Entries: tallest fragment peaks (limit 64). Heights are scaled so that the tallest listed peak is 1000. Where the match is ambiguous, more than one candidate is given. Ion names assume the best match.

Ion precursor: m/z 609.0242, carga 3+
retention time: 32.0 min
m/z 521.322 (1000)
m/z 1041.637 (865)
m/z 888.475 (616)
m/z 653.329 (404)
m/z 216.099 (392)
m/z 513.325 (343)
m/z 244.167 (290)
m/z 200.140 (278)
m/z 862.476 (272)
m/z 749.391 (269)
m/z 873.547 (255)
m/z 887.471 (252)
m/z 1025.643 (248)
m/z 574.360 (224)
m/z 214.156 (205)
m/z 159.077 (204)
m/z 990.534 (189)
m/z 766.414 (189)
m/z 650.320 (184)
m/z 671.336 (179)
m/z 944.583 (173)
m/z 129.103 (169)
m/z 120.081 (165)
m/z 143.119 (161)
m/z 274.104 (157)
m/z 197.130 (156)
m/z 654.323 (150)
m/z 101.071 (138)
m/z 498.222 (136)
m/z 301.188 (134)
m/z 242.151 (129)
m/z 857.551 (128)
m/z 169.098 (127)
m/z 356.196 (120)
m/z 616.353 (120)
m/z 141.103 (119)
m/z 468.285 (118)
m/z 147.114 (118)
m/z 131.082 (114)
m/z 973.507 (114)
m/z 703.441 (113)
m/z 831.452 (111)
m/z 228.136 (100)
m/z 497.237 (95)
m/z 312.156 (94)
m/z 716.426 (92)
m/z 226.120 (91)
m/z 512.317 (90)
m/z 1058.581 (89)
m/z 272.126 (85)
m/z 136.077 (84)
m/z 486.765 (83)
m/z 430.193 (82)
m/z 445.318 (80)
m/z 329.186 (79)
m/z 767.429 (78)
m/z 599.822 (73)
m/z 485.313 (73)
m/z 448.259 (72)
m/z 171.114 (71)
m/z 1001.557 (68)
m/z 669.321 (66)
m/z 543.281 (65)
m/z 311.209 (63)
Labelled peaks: no assignments
ID: no reliable match
Precursor neutral mass: 1824.051 Da

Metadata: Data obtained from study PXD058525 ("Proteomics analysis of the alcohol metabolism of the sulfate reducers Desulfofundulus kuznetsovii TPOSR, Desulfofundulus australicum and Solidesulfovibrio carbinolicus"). Proteolytic enzyme: trypsin. Acquired on Orbitrap Exploris 480 with HCD.